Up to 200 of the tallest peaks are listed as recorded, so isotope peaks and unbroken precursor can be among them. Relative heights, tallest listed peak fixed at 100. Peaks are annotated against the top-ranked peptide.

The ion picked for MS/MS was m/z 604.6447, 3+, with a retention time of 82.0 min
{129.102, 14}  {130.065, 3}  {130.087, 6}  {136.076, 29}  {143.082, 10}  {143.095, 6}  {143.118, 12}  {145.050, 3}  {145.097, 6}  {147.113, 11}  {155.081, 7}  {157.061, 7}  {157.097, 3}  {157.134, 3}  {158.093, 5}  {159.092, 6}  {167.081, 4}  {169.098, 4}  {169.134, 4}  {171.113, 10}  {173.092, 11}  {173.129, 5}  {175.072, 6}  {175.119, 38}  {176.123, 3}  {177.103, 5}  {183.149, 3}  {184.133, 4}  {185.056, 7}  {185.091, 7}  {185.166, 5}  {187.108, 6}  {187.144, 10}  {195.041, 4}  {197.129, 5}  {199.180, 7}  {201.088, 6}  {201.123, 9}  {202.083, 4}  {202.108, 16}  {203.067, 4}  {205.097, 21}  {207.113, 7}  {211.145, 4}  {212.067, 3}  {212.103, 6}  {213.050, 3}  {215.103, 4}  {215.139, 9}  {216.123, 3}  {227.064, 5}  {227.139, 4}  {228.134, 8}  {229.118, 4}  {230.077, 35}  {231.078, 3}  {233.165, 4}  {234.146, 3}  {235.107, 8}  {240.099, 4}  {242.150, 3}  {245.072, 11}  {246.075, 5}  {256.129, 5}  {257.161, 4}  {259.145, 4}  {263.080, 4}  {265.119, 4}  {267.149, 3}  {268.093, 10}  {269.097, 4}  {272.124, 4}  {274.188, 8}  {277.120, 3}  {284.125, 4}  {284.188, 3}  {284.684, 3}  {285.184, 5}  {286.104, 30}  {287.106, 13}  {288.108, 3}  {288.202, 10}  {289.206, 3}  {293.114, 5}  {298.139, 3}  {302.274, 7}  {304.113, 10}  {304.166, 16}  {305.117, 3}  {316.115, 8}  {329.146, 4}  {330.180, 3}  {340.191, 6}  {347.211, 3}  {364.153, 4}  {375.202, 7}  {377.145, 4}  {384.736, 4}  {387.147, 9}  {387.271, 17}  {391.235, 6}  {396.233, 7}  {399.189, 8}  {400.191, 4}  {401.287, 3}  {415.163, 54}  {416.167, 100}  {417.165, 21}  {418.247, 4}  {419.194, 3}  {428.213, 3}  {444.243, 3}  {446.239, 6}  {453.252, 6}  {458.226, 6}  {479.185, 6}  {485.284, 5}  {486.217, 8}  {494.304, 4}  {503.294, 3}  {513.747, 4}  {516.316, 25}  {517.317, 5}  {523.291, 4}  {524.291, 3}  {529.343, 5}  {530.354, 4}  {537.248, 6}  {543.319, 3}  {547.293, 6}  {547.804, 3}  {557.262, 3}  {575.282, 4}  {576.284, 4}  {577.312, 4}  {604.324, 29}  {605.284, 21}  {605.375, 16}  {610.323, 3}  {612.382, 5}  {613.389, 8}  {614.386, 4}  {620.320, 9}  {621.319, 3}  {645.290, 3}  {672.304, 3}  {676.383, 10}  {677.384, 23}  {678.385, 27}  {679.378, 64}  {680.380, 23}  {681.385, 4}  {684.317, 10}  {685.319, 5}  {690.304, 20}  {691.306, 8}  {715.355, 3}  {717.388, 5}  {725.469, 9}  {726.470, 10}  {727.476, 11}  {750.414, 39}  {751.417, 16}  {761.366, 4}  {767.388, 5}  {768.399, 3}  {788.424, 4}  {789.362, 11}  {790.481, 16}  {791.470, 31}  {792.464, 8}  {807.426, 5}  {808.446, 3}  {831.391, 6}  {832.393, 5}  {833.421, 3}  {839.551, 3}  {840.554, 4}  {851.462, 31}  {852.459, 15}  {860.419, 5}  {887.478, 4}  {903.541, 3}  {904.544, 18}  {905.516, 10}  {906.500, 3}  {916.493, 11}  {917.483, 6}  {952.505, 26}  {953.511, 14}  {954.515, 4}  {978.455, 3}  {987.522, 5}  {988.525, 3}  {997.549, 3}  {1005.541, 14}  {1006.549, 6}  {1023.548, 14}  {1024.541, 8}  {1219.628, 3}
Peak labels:
175.119 → y1
274.188 → y2
387.271 → y3
516.316 → y4
679.378 → y5
340.191 → y5++
750.414 → y6
851.462 → y7
952.505 → y8
1023.548 → y9
205.097 → b2
304.166 → b3
375.202 → b4
446.239 → b5
575.282 → b6
690.304 → b7
860.419 → b9
158.093 → y1-NH3
257.161 → y2-NH3
1005.541 → y9-H2O
1219.628 → y11-H2O
610.323 → y11-H2O++
672.304 → b7-H2O
177.103 → a2
347.211 → a4
418.247 → a5
228.134 → internal-GVA
242.150 → internal-VAA
272.124 → internal-AAE
316.115 → internal-AED
364.153 → internal-AYE
136.076 → imm(Y)
176.123 → y1 iso1
517.317 → y4 iso1
680.380 → y5 iso1
681.385 → y5 iso2
691.306 → b7 iso1
751.417 → y6 iso1
852.459 → y7 iso1
953.511 → y8 iso1
954.515 → y8 iso2
1006.549 → y9-H2O iso1
Leading candidate: FGVAAEDVATTAYEIVR
Posterior probability: 0.99
Molecular formula: C81H126N20O27
Matched intensity: 31%
Bond coverage: 15 of 16
Protein's organism: Ectocarpus siliculosus
Precursor neutral mass: 1810.912 Da
Residues whose order the peaks leave open: F1-G2

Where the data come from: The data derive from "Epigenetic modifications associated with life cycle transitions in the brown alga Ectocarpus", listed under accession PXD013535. The sample was sourced from Ectocarpus siliculosus. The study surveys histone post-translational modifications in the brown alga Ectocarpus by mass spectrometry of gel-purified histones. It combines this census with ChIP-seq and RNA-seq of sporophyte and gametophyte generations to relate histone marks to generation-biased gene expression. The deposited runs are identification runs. Experimental condition: strain: Ec32; material: histones from isolated nuclei; extract: acid-extracted histones, SDS-PAGE gel band, protease digest. Cleavage enzyme: trypsin. Recorded with HCD fragmentation (instrument: Q Exactive HF-X).